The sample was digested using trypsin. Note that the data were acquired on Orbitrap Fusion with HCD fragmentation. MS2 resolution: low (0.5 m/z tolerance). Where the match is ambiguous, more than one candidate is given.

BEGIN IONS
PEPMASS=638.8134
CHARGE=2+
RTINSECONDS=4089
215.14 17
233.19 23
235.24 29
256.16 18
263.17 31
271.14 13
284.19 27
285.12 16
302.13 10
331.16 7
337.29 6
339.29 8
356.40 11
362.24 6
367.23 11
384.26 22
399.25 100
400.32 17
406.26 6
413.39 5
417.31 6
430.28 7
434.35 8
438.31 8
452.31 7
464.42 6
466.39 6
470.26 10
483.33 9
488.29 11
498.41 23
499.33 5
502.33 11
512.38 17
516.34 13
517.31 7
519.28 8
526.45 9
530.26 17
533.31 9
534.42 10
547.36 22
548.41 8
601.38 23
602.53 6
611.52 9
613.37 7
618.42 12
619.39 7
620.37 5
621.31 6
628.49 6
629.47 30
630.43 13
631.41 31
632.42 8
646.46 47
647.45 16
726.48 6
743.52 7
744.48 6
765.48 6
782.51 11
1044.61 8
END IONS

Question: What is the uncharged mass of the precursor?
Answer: 1275.612 Da, from (m/z − 1.00728) × 2.

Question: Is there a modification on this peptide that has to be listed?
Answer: No, none to report.

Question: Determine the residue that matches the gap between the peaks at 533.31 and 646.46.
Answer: For a gap of 113.15, the match is leucine or isoleucine (L/I), with residue mass 113.08.

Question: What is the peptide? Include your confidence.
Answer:
1. VYVGNLPWDVD - confident

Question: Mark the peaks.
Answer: 233.19 y2 | 534.42 y4 | 631.41 y5 | 263.17 b2 | 362.24 b3 | 533.31 b5 | 646.46 b6 | 743.52 b7 | 1044.61 b9 | 215.14 y2-H2O | 613.37 y5-H2O | 628.49 b6-H2O | 235.24 a2 | 516.34 b5-NH3 or y4-H2O | 632.42 y5 M+1 | 647.45 b6 M+1

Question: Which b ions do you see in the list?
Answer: b2, b3, b5, b6, b7 and b9.

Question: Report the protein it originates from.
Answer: 31 kDa ribonucleoprotein, chloroplastic (CP31A, Q04836), residues 246 to 256 (other genes whose proteins hold it: 3).